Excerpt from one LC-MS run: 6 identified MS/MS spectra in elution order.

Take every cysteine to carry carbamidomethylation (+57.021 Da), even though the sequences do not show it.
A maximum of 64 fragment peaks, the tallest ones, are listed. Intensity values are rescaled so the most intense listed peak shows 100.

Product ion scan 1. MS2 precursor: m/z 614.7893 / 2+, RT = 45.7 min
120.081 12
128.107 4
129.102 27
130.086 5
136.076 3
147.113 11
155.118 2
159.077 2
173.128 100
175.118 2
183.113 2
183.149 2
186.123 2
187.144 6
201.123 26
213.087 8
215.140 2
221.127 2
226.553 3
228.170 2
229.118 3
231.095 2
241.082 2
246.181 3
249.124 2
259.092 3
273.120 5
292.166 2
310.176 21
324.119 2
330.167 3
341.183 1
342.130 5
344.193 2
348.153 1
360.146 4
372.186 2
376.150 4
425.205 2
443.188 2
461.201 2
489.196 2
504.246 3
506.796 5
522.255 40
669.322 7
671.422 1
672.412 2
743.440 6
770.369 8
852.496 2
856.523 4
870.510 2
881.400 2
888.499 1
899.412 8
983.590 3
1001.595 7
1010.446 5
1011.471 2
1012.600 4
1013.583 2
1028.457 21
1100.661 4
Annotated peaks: 120.081 = imm(F) | 129.102 = y1-H2O | 130.086 = y1-NH3 | 136.076 = imm(Y) | 147.113 = y1 | 173.128 = a2 | 183.113 = b2-H2O | 201.123 = b2 | 213.087 = internal PD | 221.127 = internal TF-CO | 229.118 = internal VE | 231.095 = internal ET | 241.082 = internal EE-H2O | 249.124 = internal TF | 259.092 = internal EE | 292.166 = y2-H2O | 310.176 = y2 | 330.167 = b3 | 376.150 = internal PDY | 425.205 = y3 | 461.201 = internal TFPD | 504.246 = y4-H2O | 522.255 = y4 | 669.322 = y5 | 770.369 = y6 | 881.400 = y7-H2O | 899.412 = y7 | 1010.446 = y8-H2O | 1028.457 = y8
Matches:
* TVEETFPDYK (secure, 99%)

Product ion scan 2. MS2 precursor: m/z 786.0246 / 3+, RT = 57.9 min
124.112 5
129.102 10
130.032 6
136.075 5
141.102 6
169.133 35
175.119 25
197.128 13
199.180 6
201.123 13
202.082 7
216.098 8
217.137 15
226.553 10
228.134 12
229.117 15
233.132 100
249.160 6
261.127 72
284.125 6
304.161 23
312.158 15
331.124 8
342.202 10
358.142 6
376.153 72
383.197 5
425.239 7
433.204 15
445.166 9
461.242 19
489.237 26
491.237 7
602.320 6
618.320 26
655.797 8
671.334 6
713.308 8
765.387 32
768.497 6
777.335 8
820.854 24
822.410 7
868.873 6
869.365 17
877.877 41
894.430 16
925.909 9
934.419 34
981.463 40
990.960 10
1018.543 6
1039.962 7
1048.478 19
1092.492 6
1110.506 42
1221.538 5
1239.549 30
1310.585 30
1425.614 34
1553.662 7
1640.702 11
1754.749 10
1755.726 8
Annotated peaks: 175.119 = y1 | 197.128 = b2-CH4SO | 201.123 = internal LD-CO | 202.082 = internal NS | 216.098 = internal SQ | 228.134 = internal IN | 229.117 = internal LD | 233.132 = a2 | 261.127 = b2 | 304.161 = y2 | 331.124 = internal SQD | 342.202 = internal LDI | 358.142 = b3-H2O | 376.153 = b3 | 383.197 = y6 2+ | 425.239 = b4-CH4SO | 433.204 = y3 | 445.166 = internal NSQD | 461.242 = a4 | 489.237 = b4 | 491.237 = y8 2+ | 602.320 = b5 | 618.320 = y5 | 655.797 = y11 2+ | 713.308 = y12 2+ | 765.387 = y6 | 777.335 = y13 2+ | 820.854 = y14 2+ | 868.873 = y15-H2O 2+ | 869.365 = y15-NH3 2+ | 877.877 = y15 2+ | 894.430 = y7 | 925.909 = y16-NH3 2+ | 934.419 = y16 2+ | 981.463 = y8 | 990.960 = y17 2+ | 1039.962 = y18-NH3 2+ | 1048.478 = y18 2+ | 1092.492 = y9-H2O | 1110.506 = y9 | 1221.538 = y10-H2O | 1239.549 = y10 | 1310.585 = y11 | 1425.614 = y12 | 1553.662 = y13 | 1640.702 = y14 | 1754.749 = y15
Matches:
* M(ox)LDIINSQDAEESEFGKEER (secure, 99%)

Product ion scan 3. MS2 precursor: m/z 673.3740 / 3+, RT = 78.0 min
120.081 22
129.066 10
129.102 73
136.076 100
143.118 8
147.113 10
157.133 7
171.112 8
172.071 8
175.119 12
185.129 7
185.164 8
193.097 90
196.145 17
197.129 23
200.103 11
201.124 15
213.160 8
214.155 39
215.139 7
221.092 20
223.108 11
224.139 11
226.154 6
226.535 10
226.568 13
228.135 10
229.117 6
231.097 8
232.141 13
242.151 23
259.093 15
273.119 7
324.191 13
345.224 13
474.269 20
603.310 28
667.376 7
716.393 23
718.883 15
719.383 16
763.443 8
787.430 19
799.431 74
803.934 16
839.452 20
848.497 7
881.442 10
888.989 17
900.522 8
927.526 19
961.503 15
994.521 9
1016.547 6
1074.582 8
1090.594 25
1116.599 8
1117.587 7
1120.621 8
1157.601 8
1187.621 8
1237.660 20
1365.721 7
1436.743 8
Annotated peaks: 120.081 = imm(F) | 129.066 = internal AG | 136.076 = imm(Y) | 143.118 = internal VA-CO | 157.133 = internal IA-CO | 171.112 = internal VA | 175.119 = y1 | 185.129 = internal IA | 185.164 = internal IV-CO | 200.103 = internal AQ | 213.160 = internal IV | 214.155 = a2 | 224.139 = b2-H2O | 226.154 = internal KP | 228.135 = internal VAG | 231.097 = internal EE-CO | 232.141 = y2 | 242.151 = b2 | 259.093 = internal EE | 324.191 = b3-NH3 | 667.376 = prec-H2O 3+ | 718.883 = y12 2+ | 719.383 = y12 2+ 13C | 763.443 = b8-H2O | 799.431 = y7 | 803.934 = y14 2+ | 839.452 = y15 2+ | 888.989 = y16 2+ | 927.526 = y8 | 1090.594 = y9 | 1237.660 = y10 | 1365.721 = y11 | 1436.743 = y12
Matches:
* QIVAGIAQFYKPEELVGR (secure, 98%)

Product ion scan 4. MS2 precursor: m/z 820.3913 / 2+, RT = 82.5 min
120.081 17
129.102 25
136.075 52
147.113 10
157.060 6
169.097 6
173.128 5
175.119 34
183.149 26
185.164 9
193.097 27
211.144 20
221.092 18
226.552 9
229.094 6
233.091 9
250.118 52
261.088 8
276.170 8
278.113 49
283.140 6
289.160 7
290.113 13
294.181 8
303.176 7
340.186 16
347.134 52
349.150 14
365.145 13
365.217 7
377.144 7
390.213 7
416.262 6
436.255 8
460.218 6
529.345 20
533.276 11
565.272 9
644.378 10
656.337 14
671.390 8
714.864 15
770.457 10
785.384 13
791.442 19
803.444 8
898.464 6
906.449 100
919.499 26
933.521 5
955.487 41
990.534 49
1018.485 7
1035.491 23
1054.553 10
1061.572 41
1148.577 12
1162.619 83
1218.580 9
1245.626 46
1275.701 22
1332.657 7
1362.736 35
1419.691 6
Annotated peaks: 120.081 = imm(F) | 136.075 = imm(Y) | 175.119 = y1 | 193.097 = a2 | 221.092 = b2 | 289.160 = y2 | 290.113 = b3-H2O | 340.186 = internal PLE | 377.144 = b4-H2O | 565.272 = y4 | 906.449 = y7 | 1035.491 = y8 | 1148.577 = y9 | 1245.626 = y10 | 1332.657 = y11 | 1419.691 = y12
Matches:
* GYSSPLEPMLFENR (secure, 99%)
Further peaks fit a co-eluting peptide: FKNPAIVYMNNDVGLEGYAAFK [z=3] - 147.113 = y1 | 276.170 = b2 | 294.181 = y2 | 365.217 = y3 | 390.213 = b3 | 436.255 = y4 | 656.337 = y6 | 671.390 = b6 | 770.457 = b7 | 785.384 = y7 | 898.464 = y8 | 933.521 = b8 | 955.487 = y9 | 1054.553 = y10

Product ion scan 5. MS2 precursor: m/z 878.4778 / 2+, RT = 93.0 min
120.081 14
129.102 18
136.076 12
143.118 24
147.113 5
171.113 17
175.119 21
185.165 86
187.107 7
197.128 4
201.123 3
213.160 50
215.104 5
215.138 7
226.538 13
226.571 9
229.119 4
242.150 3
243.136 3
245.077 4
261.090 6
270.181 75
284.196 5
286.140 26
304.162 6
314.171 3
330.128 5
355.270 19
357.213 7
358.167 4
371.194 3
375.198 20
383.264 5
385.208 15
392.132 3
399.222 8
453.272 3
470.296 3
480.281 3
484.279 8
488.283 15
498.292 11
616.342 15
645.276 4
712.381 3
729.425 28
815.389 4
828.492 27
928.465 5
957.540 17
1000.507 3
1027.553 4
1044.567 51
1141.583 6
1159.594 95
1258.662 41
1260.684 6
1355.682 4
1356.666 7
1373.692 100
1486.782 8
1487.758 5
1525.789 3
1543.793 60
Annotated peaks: 143.118 = internal IG-CO | 171.113 = internal IG | 175.119 = y1 | 185.165 = a2 | 187.107 = internal DV-CO | 201.123 = internal ID-CO | 213.160 = b2 | 215.104 = internal DV | 229.119 = internal ID | 242.150 = internal LQ | 270.181 = b3 | 284.196 = internal IGI | 286.140 = internal GID | 304.162 = y2 | 314.171 = internal IAE | 330.128 = internal DVD | 355.270 = a4 | 375.198 = y3 | 383.264 = b4 | 385.208 = internal GIDV | 399.222 = internal IGID | 470.296 = a5 | 480.281 = b5-H2O | 488.283 = y4 | 498.292 = b5 | 616.342 = y5 | 712.381 = b7 | 729.425 = y6 | 828.492 = y7 | 928.465 = b9 | 957.540 = y8 | 1044.567 = y9 | 1141.583 = y10-H2O | 1159.594 = y10 | 1258.662 = y11 | 1355.682 = y12-H2O | 1356.666 = y12-NH3 | 1373.692 = y12 | 1486.782 = y13 | 1525.789 = y14-H2O | 1543.793 = y14
Matches:
* VIGIDVDSEVLQIAER (secure, 99%)

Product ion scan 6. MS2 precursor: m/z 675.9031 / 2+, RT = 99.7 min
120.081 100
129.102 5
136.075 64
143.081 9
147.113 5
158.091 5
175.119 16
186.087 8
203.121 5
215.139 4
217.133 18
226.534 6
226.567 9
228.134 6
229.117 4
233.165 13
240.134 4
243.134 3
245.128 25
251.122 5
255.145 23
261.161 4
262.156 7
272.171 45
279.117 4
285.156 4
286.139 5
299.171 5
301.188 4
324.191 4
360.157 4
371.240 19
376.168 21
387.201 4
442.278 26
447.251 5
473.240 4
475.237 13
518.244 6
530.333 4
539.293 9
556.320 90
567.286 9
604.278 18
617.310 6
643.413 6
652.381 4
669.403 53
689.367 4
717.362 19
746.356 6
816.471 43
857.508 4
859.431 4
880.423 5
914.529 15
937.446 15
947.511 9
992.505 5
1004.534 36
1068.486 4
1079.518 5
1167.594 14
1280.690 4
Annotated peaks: 129.102 = y1-H2O | 147.113 = y1 | 324.191 = b3 | 530.333 = y5 | 643.413 = y6 | 857.508 = y8 | 914.529 = y9
Matches:
* (pyro)-QVIIGDVLGNVLK (probable, 90%)

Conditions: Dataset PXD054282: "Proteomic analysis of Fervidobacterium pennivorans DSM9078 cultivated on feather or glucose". The sample originates from Fervidobacterium pennivorans DSM 9078. Peptides were generated by digestion with trypsin. Instrument = Orbitrap Exploris 480.